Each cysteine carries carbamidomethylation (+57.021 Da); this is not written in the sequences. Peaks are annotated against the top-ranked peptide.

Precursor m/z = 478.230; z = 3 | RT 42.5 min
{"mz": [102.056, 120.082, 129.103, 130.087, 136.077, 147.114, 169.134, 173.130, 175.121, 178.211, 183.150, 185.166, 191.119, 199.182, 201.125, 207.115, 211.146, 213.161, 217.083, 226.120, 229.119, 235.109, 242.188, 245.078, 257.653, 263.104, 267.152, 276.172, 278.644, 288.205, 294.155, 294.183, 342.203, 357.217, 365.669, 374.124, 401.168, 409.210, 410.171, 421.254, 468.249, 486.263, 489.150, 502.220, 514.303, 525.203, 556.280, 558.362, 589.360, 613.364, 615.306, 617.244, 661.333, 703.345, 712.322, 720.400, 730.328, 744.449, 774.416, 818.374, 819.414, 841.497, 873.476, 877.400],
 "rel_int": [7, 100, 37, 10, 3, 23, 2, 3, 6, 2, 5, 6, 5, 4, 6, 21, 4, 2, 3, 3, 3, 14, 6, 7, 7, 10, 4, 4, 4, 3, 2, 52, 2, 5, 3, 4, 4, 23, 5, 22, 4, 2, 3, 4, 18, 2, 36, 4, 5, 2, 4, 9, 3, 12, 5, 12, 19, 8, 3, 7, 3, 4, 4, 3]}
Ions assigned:
147.114,y1+ +K
294.183,y2+ +F
409.210,y3+ +D
556.280,y4+ +F
278.644,y4++
703.345,y5+ +F
818.374,y6+ +D
242.188,b2+ +LK
357.217,b3+ +D
486.263,b4+ +E
615.306,b5+ +E
730.328,b6+ +D
365.669,b6++
877.400,b7+ +F
129.103,y1-H2O+
130.087,y1-NH3+
276.172,y2-H2O+
468.249,b4-H2O+
712.322,b6-H2O+
217.083,int DE-CO
235.109,int DF-CO
245.078,int DE
263.104,int DF
374.124,int DEE
410.171,int DFF
489.150,int DEED
502.220,int KDEE
525.203,int DFFD
102.056,imm E
120.082,imm F
Sequence: LKDEEDFFDFK
Reliability: high
Calculated mass: 1431.6558 Da
Intensity explained: 68%
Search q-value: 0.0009
Neutral mass: 1431.668 Da
Termini: one end was not made by the enzyme
Residues the ladder does not order: L1-K2

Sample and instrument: Experimental condition: run type: standard; material: synthetic tryptic peptide pool. Mass spectrometer: Orbitrap Fusion ETD. Fragmentation method: HCD. The peptides are synthetic standards.